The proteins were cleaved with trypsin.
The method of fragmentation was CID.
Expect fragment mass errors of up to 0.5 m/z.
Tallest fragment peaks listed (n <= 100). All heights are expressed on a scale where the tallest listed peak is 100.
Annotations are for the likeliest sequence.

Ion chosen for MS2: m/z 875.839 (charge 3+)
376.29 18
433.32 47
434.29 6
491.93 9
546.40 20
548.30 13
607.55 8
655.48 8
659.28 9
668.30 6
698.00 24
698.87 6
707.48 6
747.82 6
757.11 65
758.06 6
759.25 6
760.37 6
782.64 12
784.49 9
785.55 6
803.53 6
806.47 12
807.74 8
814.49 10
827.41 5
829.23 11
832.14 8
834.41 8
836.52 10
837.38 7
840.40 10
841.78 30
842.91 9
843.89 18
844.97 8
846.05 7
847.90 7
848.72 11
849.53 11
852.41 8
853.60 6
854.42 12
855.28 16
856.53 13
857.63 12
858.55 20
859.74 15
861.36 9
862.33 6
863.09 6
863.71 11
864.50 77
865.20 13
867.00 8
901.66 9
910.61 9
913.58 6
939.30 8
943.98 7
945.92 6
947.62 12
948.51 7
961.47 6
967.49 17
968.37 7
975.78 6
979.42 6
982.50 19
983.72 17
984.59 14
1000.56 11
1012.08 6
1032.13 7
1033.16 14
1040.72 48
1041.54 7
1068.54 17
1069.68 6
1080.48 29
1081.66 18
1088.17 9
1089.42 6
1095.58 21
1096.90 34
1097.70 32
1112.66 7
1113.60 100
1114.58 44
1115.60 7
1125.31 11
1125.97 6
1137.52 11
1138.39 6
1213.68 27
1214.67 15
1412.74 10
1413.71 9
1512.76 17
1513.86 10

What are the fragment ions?
y1 = 376.29; y2 = 433.32; y3 = 546.40; y5 = 806.47; y8 = 1213.68; y8^2 = 607.55; y11 = 1512.76; y11^2 = 757.11; b4 = 655.48; b5 = 784.49; b6 = 913.58; b7 = 1000.56; b8 = 1113.60; b11 = 1412.74; b13^2 = 829.23; b14^2 = 910.61; b16^2 = 1040.72; b17^2 = 1096.90; b7-H2O = 982.50; b8-H2O = 1095.58; b11-H2O^2 = 698.00; b14-H2O^2 = 901.66; b17-H2O^2 = 1088.17; y2 13C = 434.29; b5 13C = 785.55; b8 13C = 1114.58; y8 13C = 1214.67; b11 13C = 1413.71; y11 13C = 1513.86

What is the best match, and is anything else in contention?
[+229.1629]-QLLAEESLPTTPFYFILGK[+229.1629], 0.99